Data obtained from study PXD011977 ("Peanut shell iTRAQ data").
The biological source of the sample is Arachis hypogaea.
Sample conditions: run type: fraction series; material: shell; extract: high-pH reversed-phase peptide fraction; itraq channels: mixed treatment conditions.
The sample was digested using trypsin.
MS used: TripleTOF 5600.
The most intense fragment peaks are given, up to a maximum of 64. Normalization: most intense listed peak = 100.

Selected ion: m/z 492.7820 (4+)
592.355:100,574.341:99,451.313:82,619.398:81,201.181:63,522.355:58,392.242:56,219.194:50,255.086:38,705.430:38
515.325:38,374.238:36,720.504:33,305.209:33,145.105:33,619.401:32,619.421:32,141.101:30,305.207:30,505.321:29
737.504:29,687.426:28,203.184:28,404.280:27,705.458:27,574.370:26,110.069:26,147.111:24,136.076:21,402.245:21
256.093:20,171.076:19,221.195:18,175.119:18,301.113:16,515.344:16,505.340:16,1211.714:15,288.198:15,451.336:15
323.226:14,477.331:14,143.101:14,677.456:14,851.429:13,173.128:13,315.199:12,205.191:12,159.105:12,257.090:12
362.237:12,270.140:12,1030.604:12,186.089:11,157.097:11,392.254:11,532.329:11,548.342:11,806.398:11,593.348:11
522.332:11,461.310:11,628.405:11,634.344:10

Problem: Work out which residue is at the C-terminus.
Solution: Lysine, K.

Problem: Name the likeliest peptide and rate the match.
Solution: (+304.21)-SISIVGGADGTSPAK(+304.21) (99%)

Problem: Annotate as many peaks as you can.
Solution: y1 (451.313), y2 (522.355), y3 (619.401), b1 (392.242), b2 (505.321), b3 (592.355), b4 (705.430), b3-H2O (574.341), b4-H2O (687.426), a2 (477.331), internal GGAD (301.113), intact tag (305.209)

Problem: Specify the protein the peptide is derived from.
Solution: PITH domain-containing protein (Ahy_A01g002920, A0A445ERS8), residues 331 to 345 (other genes whose proteins hold it: 3).

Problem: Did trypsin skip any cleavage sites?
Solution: None were missed.